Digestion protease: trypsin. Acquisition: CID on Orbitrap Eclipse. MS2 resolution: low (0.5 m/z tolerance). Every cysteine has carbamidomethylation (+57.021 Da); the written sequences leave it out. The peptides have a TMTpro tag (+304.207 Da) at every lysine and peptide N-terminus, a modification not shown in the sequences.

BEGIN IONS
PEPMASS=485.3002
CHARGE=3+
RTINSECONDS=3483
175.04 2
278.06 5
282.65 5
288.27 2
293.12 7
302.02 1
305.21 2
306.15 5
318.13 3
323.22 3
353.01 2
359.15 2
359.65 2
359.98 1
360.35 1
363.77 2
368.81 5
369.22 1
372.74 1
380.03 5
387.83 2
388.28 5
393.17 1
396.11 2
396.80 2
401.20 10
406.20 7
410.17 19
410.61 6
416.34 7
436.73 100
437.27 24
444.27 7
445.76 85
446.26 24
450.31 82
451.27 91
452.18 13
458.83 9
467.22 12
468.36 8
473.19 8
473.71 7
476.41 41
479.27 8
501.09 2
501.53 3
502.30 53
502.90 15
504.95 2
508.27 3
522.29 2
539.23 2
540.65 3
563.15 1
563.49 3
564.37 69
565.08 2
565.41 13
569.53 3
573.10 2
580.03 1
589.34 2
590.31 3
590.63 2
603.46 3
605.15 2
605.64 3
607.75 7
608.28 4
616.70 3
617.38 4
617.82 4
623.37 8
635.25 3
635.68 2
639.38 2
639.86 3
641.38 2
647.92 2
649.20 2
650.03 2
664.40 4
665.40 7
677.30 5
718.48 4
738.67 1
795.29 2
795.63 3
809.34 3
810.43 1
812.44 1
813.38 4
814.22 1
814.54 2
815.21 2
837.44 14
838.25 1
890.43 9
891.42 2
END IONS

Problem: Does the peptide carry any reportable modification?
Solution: No modifications to list.

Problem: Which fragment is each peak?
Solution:
451.27,y1
564.37,y2
603.46,b4
410.17,b6++
890.43,b7
445.76,b7++
502.30,b8++
401.20,b6-H2O++
436.73,b7-H2O++
467.22,y6-NH3++ or y6-H2O++
452.18,y1 M+1
891.42,b7 M+1

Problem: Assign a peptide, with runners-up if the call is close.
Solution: AAGVDTALK
Match confidence: 98%
Other candidates: none